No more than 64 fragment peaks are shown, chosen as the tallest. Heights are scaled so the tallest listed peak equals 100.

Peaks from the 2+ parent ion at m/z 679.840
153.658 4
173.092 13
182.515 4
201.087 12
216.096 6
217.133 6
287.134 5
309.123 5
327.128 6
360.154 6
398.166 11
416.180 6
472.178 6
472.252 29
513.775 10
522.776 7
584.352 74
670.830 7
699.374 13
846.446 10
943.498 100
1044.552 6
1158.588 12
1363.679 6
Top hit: AEGGTPFDPAIQR
Est. probability: 0.99
Modifications: none; Monoisotopic mass: 1357.6626 Da; Share of listed intensity explained: 89%; Neutral mass: 1357.665 Da; Order not shown by the fragments: A1-E2, P9-R13
Peak annotations: 943.498 y(8) | 584.352 y(5) | 472.252 y(8)++ | 173.092 a(2) | 699.374 y(6) | 201.087 b(2) | 1158.588 y(11) | 398.166 b(5)-H2O | 513.775 y(9)-H2O++ | 846.446 y(7) | 670.830 p-H2O++ | 522.776 y(9)++ | 416.180 b(5) | 216.096 int(GGT) | 1044.552 y(9) | 360.154 int(PFD)

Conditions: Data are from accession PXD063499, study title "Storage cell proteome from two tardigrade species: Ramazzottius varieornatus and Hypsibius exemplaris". Species listed for the study: Ramazzottius varieornatus and Hypsibius exemplaris. Conditions of this sample: material: storage cells; treatment: starved 48 h. Proteolytic enzyme: trypsin. For these measurements the instrument was Orbitrap Exploris 480 and fragmentation was done by HCD.